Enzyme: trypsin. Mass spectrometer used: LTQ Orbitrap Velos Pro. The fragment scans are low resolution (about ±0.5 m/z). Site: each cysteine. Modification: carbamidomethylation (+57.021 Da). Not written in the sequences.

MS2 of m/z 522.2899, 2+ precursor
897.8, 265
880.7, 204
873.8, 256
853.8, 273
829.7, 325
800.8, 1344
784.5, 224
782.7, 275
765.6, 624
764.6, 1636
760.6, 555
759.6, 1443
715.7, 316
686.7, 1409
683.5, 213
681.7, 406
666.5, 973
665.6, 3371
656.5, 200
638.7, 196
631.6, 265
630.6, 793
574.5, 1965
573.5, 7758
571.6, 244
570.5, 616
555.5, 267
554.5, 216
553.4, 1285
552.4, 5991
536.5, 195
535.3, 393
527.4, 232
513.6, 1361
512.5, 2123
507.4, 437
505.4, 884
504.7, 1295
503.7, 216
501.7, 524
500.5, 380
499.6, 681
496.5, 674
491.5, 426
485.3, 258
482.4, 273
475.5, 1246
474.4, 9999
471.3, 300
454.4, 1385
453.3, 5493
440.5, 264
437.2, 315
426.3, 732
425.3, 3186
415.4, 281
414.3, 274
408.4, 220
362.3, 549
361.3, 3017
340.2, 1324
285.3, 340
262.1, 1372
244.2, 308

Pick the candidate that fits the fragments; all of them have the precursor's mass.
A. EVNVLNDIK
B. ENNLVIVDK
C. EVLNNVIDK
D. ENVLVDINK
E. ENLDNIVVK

Answer: B

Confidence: near certain
Ions assigned: 262.1 (y2 +DK) | 361.3 (y3 +V) | 474.4 (y4 +I) | 573.5 (y5 +V) | 686.7 (y6 +L) | 800.8 (y7 +N) | 471.3 (b4) | 570.5 (b5 +V) | 683.5 (b6 +I) | 555.5 (y5-H2O) | 340.2 (b3-H2O) | 453.3 (b4-H2O) | 552.4 (b5-H2O) | 665.6 (b6-H2O) | 764.6 (b7-H2O) | 880.7 (b8-NH3) | 362.3 (y3 isotope) | 475.5 (y4 isotope) | 571.6 (b5 isotope) | 574.5 (y5 isotope)